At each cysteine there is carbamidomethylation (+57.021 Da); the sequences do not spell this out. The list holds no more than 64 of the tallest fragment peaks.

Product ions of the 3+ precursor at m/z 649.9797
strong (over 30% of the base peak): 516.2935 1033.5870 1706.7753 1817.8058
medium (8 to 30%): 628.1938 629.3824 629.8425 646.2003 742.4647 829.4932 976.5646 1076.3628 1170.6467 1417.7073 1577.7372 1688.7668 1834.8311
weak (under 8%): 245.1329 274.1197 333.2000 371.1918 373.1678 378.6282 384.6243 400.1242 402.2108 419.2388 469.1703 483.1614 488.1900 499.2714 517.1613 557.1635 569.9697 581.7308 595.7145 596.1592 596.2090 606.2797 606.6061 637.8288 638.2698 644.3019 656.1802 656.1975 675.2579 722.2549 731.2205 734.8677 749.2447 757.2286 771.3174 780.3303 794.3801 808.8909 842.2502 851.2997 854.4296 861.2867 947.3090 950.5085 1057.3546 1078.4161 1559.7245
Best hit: LQECCSHGFSLIPMLR (0.99)
Modifications: only the fixed ones
Calculated monoisotopic mass: 1946.9165 Da
Precursor error: +0.4 ppm
Explained intensity: 70%
Stretches of unproven order: C5-S6, M14-R16
Interpreted peaks: 245.13 internal ML, 371.19 b3, 402.21 y3-NH3, 419.24 y3, 499.27 y4-NH3, 516.29 y4, 629.38 y5, 644.30 parent-NH3^3, 742.46 y6, 829.49 y7, 976.56 y8, 1033.59 y9, 1170.65 y10, 1417.71 y12, 1559.72 y13-H2O, 1577.74 y13, 1688.77 y14-H2O, 1706.78 y14, 1817.81 y15-NH3, 1834.83 y15

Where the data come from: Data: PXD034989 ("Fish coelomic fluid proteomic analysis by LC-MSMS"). The enzyme used for digestion was trypsin. Instrument = timsTOF Pro.